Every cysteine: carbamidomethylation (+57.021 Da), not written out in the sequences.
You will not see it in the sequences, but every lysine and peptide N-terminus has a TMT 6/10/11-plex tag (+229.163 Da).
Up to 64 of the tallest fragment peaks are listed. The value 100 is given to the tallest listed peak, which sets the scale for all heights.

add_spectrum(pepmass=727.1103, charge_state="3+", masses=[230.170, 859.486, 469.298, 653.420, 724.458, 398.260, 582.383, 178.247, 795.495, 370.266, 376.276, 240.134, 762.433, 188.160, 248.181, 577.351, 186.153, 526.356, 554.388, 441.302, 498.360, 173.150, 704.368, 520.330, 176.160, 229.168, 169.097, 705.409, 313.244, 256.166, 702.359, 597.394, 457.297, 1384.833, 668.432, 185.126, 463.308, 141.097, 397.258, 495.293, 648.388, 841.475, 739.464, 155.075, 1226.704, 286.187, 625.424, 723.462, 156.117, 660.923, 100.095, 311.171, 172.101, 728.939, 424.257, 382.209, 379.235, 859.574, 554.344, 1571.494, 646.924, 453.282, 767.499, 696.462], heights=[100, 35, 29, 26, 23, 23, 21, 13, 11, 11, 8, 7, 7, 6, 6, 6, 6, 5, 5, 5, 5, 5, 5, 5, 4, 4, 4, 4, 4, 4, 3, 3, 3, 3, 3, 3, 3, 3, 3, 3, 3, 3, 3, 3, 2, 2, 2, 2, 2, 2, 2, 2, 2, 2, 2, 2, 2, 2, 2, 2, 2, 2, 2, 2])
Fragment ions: 169.097 is internal AP, 230.170 is cleaved tag, 240.134 is internal AAP, 256.166 is internal AAL, 311.171 is internal AAAP, 370.266 is a2, 376.276 is y1, 398.260 is b2, 441.302 is a3, 463.308 is y2, 469.298 is b3, 520.330 is y3, 526.356 is internal PAK, 554.388 is a4, 577.351 is y4, 582.383 is b4, 597.394 is internal APAK, 625.424 is a5, 648.388 is y5, 653.420 is b5, 660.923 is b10++, 696.462 is a6, 705.409 is y6, 724.458 is b6, 762.433 is y7, 767.499 is a7, 795.495 is b7, 841.475 is y8-H2O, 859.486 is y8, 1384.833 is y11
Candidate peptides:
* PAALAAAPAKPGGAGGSK | confident
Molecular formula: C89[13C]12H170N23[15N]3O26
Share of listed intensity explained: 76%
Protein's organism: Homo sapiens
Measured neutral mass: 2178.309 Da

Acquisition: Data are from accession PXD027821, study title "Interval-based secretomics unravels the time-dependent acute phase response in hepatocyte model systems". Source organism: Homo sapiens. Proteins were cut into peptides with trypsin. Tandem mass spectra were obtained on Q Exactive.